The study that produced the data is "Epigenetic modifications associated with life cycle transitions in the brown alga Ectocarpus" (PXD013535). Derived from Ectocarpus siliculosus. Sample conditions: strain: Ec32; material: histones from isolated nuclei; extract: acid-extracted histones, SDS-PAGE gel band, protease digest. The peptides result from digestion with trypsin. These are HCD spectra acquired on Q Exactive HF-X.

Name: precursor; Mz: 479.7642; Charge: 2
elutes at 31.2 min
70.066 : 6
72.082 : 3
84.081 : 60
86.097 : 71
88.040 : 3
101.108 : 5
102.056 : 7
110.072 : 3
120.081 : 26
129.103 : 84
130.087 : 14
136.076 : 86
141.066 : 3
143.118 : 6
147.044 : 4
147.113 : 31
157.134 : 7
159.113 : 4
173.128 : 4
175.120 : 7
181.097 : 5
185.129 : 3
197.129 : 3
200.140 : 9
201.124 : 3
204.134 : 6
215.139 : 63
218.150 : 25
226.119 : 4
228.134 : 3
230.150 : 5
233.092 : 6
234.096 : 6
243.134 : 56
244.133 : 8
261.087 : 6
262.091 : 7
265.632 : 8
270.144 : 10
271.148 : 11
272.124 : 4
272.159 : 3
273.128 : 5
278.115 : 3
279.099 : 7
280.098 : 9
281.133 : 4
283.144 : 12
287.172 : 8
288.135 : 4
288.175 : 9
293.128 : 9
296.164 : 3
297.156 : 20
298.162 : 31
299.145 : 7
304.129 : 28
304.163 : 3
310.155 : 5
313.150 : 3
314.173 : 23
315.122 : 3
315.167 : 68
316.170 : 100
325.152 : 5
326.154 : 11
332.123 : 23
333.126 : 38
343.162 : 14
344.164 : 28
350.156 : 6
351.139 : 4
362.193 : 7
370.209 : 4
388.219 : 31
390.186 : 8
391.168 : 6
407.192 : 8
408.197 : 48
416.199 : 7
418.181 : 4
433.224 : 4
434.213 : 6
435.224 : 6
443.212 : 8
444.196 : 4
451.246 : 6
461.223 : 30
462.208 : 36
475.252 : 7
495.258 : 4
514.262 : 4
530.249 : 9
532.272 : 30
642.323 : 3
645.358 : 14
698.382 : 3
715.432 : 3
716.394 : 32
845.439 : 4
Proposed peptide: LEALGSPSGK (firm)
Theoretical neutral mass: 957.5131 Da
Intensity explained: 37%
Backbone bonds with an ion: 8 of 9
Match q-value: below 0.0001
Source protein: Peptidyl-prolyl cis-trans isomerase (Esi_0107_0076, D7FHE4)
Taxon: Ectocarpus siliculosus
Measured neutral mass: 957.514 Da
Order taken from the database: P7-S8
Labelled peaks: Imm-P = 70.07 | Imm-K-NH3 = 84.08 | Imm-L/I = 86.10 | Imm-K = 101.11 | Imm-E = 102.06 | y1-H2O = 129.10 | y1-NH3 = 130.09 | y1 = 147.11 | y2 = 204.13 | a2 = 215.14 | b2 = 243.13 | int SPS = 272.12 | b3-H2O = 296.16 | b3 = 314.17 | y4-H2O = 370.21 | y4 = 388.22 | y5 = 475.25 | y6-H2O = 514.26 | y6 = 532.27 | y7 = 645.36 | y8-H2O = 698.38 | y8 = 716.39 | y9 = 845.44